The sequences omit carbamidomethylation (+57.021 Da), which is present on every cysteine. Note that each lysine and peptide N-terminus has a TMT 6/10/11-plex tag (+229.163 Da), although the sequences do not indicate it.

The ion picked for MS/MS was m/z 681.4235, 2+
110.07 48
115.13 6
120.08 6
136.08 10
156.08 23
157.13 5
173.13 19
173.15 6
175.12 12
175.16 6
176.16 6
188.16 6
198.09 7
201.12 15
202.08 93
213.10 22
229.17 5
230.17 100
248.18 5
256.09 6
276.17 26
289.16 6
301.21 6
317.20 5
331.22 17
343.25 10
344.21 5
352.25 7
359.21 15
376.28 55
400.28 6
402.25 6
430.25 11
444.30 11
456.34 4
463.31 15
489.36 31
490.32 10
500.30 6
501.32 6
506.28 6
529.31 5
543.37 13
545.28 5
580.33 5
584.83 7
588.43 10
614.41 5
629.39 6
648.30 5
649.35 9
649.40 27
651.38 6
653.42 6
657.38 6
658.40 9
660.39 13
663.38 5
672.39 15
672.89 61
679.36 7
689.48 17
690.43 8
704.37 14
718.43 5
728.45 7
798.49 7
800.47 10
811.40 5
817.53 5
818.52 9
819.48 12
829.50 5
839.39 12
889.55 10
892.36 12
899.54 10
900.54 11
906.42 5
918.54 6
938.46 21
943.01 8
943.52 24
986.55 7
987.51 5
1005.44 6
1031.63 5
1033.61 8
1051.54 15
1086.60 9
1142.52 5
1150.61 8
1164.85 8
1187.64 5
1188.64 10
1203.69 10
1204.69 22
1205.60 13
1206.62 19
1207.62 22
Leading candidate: TLVEQVSK
Match probability: 0.90
Close rivals: -
Molecular formula: C55[13C]8H110N12[15N]2O18 | Monoisotopic mass: 1360.8332 Da | Share of listed intensity explained: 21%
Peak assignments: y1 (376.28); y2 (463.31); y4 (690.43); y5 (819.48); y6 (918.54); y7 (1031.63); b1 (331.22); b2 (444.30); b3 (543.37); b5 (800.47); b6 (899.54); y6-H2O (900.54); whole tag (230.17)

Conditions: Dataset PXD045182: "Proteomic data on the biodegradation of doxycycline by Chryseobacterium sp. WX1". This one is from Chryseobacterium sp. P567. Sample conditions: strain: WX1; material: cells; time: 24 h; medium: doxycycline degradation medium. Proteins were subjected to digestion with trypsin. The fragmentation method was HCD, and the measurements were made on Orbitrap Exploris 480.